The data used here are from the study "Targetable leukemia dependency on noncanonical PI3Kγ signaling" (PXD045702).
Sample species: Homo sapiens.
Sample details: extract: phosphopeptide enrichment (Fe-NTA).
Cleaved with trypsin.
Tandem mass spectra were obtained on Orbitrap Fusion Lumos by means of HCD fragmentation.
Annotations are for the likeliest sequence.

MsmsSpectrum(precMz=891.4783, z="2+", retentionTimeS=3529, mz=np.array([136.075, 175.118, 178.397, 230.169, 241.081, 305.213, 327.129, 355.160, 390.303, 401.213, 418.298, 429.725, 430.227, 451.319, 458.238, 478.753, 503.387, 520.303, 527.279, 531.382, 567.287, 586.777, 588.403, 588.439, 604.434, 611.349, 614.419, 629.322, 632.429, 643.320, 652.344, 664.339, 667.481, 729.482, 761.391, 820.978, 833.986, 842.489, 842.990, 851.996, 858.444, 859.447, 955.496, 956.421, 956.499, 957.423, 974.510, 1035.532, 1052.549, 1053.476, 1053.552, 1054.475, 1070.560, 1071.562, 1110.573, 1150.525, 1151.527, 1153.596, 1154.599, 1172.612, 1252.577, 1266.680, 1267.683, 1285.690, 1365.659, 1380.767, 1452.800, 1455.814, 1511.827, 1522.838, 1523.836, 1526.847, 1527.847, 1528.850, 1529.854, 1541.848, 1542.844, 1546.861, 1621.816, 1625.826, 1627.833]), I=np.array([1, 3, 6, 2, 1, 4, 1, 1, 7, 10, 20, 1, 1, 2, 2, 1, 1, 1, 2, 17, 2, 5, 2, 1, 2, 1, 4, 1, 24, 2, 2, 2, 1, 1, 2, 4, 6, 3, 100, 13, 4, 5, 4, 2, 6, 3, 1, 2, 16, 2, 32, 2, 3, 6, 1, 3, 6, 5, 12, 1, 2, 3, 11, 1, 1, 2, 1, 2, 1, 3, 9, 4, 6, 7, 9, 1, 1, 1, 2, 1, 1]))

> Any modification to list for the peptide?
Yes, it has a TMTpro tag on the N-terminus and phosphorylation on S10.

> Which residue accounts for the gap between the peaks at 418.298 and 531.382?
The spacing of 113.084 matches leucine or isoleucine (L/I), whose residue mass is 113.084.

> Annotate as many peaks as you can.
y1 (175.12), y3 (401.21), y8 (956.42), y9 (1053.48), y10 (1150.53), b1 (418.30), b2 (531.38), b3 (632.43), b4 (729.48), y5-H3PO4 (567.29), y6-H3PO4 (664.34), y7-H3PO4 (761.39), y8-H3PO4 (858.44), y8-H3PO4^2 (429.73), y9-H3PO4 (955.50), y10-H3PO4 (1052.55), y11-H3PO4 (1153.60), y12-H3PO4 (1266.68), b3-H2O (614.42), a1 (390.30), a2 (503.39), a3 (604.43), p-H3PO4^2 (842.49), tag ion (305.21), y8-H3PO4^2+i (430.23), y9+i (1054.48)

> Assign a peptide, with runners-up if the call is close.
(+304.21)-LITPPPPPPS(+79.97)PER [very high, 99%]

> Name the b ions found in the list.
b1, b2, b3 and b4.

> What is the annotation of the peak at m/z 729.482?
Peak at m/z 729.482, assigned b4: the first 4 residues (LITP), charge 1+.